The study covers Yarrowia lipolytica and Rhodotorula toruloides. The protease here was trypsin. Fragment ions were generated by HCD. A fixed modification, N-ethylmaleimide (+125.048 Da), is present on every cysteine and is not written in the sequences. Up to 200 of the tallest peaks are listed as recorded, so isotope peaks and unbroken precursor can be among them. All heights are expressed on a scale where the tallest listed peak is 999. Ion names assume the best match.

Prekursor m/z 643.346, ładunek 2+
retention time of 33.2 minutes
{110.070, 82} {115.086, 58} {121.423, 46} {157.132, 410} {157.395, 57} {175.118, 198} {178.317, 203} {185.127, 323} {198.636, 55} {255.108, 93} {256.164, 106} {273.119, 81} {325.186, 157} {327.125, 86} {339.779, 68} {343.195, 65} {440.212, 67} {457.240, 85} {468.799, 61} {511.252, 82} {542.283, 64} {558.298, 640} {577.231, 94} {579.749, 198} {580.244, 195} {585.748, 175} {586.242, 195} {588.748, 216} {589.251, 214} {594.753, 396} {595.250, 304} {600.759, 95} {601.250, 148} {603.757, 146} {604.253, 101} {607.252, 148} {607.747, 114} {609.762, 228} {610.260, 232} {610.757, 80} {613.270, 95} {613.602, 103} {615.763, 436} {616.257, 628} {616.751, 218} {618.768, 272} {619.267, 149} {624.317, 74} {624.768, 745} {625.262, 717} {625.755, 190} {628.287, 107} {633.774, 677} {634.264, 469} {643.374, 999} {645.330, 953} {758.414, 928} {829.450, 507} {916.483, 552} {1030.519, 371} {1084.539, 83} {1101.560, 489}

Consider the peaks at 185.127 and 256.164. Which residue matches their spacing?
The match is alanine (A): gap 71.037, residue mass 71.037.

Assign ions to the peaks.
157.132 is a2, 175.118 is y1, 185.127 is b2, 255.108 is internal ANS-H2O, 256.164 is b3, 273.119 is internal ANS, 440.212 is b5-NH3, 457.240 is b5, 511.252 is b6-NH3, 542.283 is y11-H2O^2, 558.298 is y5, 645.330 is y6, 758.414 is y7, 829.450 is y8, 916.483 is y9, 1030.519 is y10, 1084.539 is y11-NH3, 1101.560 is y11

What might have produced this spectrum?
AIANSALSPSQAR
Match confidence: 99%